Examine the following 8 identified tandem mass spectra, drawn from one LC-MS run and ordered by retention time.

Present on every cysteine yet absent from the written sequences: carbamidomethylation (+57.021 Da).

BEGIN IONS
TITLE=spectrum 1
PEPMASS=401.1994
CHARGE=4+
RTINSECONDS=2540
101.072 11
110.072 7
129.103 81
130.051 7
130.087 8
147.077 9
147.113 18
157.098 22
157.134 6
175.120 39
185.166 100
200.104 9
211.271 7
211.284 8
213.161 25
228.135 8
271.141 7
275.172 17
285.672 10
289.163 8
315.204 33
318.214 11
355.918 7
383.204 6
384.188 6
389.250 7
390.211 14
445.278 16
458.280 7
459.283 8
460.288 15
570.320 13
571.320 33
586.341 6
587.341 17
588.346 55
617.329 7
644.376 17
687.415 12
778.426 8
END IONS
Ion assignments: 175.120 [y(1)], 289.163 [y(2)], 390.211 [y(3)], 101.072 [Imm-Q], 110.072 [Imm-H]
Matches:
- KELQESHTCVTNR	high, 90%

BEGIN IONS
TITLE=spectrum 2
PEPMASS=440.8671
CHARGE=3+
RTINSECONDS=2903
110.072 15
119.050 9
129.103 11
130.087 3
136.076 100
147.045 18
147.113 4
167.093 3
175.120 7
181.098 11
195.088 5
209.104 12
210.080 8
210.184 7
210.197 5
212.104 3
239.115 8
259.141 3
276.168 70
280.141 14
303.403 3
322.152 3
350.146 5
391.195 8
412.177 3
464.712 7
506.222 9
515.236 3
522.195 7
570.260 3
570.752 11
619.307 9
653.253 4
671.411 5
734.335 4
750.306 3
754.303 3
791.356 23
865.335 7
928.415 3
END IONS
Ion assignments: 175.120 [y(1)], 276.168 [y(2)], 391.195 [y(3)], 506.222 [y(4)], 619.307 [y(5)], 734.335 [y(6)], 791.356 [y(7)], 928.415 [y(8)], 464.712 [y(8) 2+], 515.236 [y(9) 2+], 259.141 [y(2)-NH3], 570.260 [y(10)-H2O 2+], 570.752 [y(10)-NH3 2+], 167.093 [internal HG-CO], 195.088 [internal HG], 239.115 [internal TH], 110.072 [Imm-H], 136.076 [Imm-Y]
Matches:
- YQTHGDLDDTR	very high, 99%

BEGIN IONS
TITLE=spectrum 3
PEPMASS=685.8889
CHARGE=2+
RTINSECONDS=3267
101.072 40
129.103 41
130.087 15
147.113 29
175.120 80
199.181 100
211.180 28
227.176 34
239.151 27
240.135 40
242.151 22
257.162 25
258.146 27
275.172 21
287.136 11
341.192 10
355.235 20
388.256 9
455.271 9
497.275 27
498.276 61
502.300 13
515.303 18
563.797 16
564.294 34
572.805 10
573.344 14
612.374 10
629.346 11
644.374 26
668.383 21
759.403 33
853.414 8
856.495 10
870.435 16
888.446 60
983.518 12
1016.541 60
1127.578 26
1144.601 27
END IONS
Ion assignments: 147.113 [y(1)], 275.172 [y(2)], 388.256 [y(3)], 502.300 [y(4)], 644.374 [y(6)], 759.403 [y(7)], 888.446 [y(8)], 1016.541 [y(9)], 1144.601 [y(10)], 572.805 [y(10) 2+], 629.346 [y(11) 2+], 227.176 [b(2)], 355.235 [b(3)], 612.374 [b(5)], 983.518 [b(9)], 129.103 [y(1)-H2O], 130.087 [y(1)-NH3], 257.162 [y(2)-H2O], 258.146 [y(2)-NH3], 870.435 [y(8)-H2O], 1127.578 [y(10)-NH3], 563.797 [y(10)-H2O 2+], 564.294 [y(10)-NH3 2+], 199.181 [a(2)], 242.151 [internal IQ], 101.072 [Imm-Q]
Matches:
- LIQKEDAANLQK	very high, 99%

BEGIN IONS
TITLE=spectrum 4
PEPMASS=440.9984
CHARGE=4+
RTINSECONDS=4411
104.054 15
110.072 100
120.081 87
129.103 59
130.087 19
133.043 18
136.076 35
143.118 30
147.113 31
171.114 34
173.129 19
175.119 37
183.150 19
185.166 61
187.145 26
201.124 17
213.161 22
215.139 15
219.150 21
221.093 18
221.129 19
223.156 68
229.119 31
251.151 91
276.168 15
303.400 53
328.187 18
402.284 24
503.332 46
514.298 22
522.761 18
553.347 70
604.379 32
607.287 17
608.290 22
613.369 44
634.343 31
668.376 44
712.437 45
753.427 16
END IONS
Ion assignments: 147.113 [y(1)], 402.284 [y(3)], 503.332 [y(4)], 604.379 [y(5)], 251.151 [b(2)], 522.761 [b(9) 2+], 129.103 [y(1)-H2O], 130.087 [y(1)-NH3], 223.156 [a(2)], 110.072 [Imm-H]
Matches:
- HLPTLTHDELTTVRK	high, 90%

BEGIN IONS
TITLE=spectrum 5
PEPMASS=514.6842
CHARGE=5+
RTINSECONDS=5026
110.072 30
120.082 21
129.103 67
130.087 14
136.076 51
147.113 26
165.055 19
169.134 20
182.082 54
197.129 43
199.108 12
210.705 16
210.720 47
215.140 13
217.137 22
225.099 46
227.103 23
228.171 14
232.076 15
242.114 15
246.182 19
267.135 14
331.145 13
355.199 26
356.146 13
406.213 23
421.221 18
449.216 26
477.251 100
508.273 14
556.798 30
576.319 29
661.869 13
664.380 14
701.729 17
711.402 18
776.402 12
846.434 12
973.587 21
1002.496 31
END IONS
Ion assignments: 147.113 [y(1)], 246.182 [y(2)], 406.213 [y(3)], 477.251 [y(4)], 576.319 [y(5)], 776.402 [y(7)], 1002.496 [y(9)], 701.729 [y(19) 3+], 129.103 [y(1)-H2O], 130.087 [y(1)-NH3], 228.171 [y(2)-H2O], 449.216 [b(4)-H2O], 508.273 [b(9)-H2O 2+], 556.798 [b(10)-H2O 2+], 661.869 [b(12)-H2O 2+], 711.402 [b(13)-H2O 2+], 215.140 [a(2)], 199.108 [internal EP-CO], 225.099 [internal SH], 227.103 [internal EP], 232.076 [internal AC], 331.145 [internal VAC], 355.199 [internal KPE], 356.146 [internal PEE], 664.380 [internal PIAREP], 110.072 [Imm-H]
Matches:
- ELSHPIAREPPIVKPEEAVACVK	high, 90%

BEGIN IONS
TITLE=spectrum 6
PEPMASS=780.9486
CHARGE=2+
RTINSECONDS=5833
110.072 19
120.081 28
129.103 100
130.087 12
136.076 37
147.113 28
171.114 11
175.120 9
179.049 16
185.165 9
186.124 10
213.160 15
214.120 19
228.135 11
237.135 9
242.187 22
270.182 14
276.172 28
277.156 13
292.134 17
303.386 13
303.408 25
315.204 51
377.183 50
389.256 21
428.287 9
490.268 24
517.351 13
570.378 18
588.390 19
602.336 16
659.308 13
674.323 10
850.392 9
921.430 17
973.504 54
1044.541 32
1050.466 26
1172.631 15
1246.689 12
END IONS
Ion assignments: 147.113 [y(1)], 315.204 [y(3)], 428.287 [y(4)], 973.504 [y(9)], 1044.541 [y(10)], 1172.631 [y(11)], 276.172 [b(2)], 389.256 [b(3)], 517.351 [b(4)], 588.390 [b(5)], 1246.689 [b(11)], 129.103 [y(1)-H2O], 130.087 [y(1)-NH3], 570.378 [b(5)-H2O], 659.308 [internal PFGDEL], 120.081 [Imm-F]
Matches:
- FKLKAPFGDELPAK	very high, 99%

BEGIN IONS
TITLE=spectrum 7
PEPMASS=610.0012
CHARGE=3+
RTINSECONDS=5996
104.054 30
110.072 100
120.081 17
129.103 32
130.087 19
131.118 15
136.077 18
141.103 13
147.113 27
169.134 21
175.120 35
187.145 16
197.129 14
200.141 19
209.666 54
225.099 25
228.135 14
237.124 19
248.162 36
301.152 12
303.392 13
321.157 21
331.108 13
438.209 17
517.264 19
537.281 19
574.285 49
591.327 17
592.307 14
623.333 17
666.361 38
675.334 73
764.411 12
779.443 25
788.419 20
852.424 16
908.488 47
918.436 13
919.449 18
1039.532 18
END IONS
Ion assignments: 147.113 [y(1)], 248.162 [y(2)], 852.424 [y(7)], 225.099 [b(2)], 438.209 [b(4)], 537.281 [b(5)], 764.411 [b(7)], 129.103 [y(1)-H2O], 130.087 [y(1)-NH3], 301.152 [internal SNV], 110.072 [Imm-H], 120.081 [Imm-F]
Matches:
- HSNVVINLVGRDFETK	high, 90%
Likely interfering peptide: TAIHTAAIEMLTGPDSAK (3+, m/z 609.65): 517.264 [y(5)], 574.285 [y(6)], 666.361 [b(7)], 675.334 [y(7)], 779.443 [b(8)], 788.419 [y(8)], 908.488 [b(9)], 1039.532 [b(10)]

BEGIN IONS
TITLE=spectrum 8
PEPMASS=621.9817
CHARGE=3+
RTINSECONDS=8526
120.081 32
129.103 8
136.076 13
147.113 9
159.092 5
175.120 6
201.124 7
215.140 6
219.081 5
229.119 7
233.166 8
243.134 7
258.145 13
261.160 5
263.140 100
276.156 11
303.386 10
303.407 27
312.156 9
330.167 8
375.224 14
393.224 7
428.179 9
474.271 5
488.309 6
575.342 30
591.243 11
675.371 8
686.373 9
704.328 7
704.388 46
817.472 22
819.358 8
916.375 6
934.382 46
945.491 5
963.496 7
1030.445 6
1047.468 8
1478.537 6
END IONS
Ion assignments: 147.113 [y(1)], 276.156 [y(2)], 375.224 [y(3)], 488.309 [y(4)], 575.342 [y(5)], 704.388 [y(6)], 817.472 [y(7)], 591.243 [b(5)], 704.328 [b(6)], 819.358 [b(7)], 934.382 [b(8)], 1047.468 [b(9)], 129.103 [y(1)-H2O], 258.145 [y(2)-H2O], 686.373 [y(6)-H2O], 916.375 [b(8)-H2O], 1030.445 [b(9)-NH3], 201.124 [internal SI], 215.140 [internal LE-CO], 229.119 [internal DI], 243.134 [internal LE], 312.156 [internal TDI-H2O], 330.167 [internal TDI], 428.179 [internal PNTD], 136.076 [Imm-Y]
Matches:
- YPNTDIDDLLESIVEK	very high, 99%

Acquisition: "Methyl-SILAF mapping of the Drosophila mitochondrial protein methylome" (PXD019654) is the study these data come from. The sample originates from Drosophila melanogaster. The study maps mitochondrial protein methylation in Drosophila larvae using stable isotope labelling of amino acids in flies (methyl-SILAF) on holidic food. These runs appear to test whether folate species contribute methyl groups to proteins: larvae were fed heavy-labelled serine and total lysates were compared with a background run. Proteins were digested with trypsin. Acquired with HCD fragmentation.